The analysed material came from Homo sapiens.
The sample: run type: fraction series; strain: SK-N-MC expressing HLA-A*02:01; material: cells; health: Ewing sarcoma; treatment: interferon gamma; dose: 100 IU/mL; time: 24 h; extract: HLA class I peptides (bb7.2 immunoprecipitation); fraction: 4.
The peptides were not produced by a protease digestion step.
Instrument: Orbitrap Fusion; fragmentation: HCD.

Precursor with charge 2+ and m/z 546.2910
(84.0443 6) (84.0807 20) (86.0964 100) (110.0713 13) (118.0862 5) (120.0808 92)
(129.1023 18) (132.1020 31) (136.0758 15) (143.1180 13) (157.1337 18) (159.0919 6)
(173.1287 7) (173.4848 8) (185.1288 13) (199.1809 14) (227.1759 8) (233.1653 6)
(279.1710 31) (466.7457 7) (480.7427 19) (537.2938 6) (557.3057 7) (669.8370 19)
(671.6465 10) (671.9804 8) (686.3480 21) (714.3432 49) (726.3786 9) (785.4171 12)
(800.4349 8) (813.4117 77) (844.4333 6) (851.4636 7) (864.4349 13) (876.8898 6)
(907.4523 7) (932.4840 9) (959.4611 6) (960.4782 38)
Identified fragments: 132.1020 [y1], 279.1710 [y2], 907.4523 [y7], 185.1288 [b2], 714.3432 [b6], 813.4117 [b7], 960.4782 [b8], 480.7427 [b8²⁺], 157.1337 [a2], 686.3480 [a6], 785.4171 [a7], 932.4840 [a8], 84.0443 [imm. E-H2O], 86.0964 [imm. L/I], 120.0808 [imm. F]
Match: ALDREEVFL (98%)
PTMs: none
Monoisotopic mass: 1090.5659 Da
Precursor mass error: +1.4 ppm
Intensity explained: 68%
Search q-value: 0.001
Source protein: Protocadherin gamma-A6 (PCDHGA6, Q9Y5G7)
Location: 409-417
Order taken from the database: A1-L2, D3-E6